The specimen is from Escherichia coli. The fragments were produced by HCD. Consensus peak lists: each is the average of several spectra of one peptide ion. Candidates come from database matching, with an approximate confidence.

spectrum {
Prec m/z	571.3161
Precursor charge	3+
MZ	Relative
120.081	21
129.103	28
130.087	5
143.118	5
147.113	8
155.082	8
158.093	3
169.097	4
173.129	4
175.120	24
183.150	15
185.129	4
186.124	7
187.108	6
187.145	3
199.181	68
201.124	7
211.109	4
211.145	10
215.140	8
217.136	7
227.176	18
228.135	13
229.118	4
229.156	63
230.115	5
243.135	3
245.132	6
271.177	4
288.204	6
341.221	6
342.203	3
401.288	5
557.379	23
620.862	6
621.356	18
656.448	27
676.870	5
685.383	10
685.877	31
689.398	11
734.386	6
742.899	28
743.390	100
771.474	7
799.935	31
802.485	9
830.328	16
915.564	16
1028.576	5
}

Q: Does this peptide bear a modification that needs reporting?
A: Modified: yes (deamidation on N10).

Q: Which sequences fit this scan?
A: LLDEGRAGEN[Deamidated]VGVLLR [0.99]

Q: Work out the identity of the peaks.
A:
158.09 → y1-NH3+
175.12 → y1+
199.18 → a2+
201.12 → internal LD-CO
227.18 → b2+
229.12 → internal LD
271.18 → y2-NH3+
288.20 → y2+
342.20 → b3+
401.29 → y3+
557.38 → y5+
621.36 → y12++
656.45 → y6+
676.87 → y13-H2O++
685.88 → y13++
734.39 → y14-H2O++
743.39 → y14++
771.47 → y7+
799.94 → y15++
1028.58 → y10+

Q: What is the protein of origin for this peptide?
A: Elongation factor Tu 2 (tufB, P0CE48), residues 265 to 280; the same sequence is also encoded elsewhere (other genes: 1).

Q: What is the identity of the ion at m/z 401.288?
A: Identity of m/z 401.288: y3+ - the last 3 residues (LLR), charge 1+.

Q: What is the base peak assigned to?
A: At m/z 743.390: y14++, corresponding to the last 14 residues (DEGRAGENVGVLLR), charge 2+.

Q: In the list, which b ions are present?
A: b2 and b3.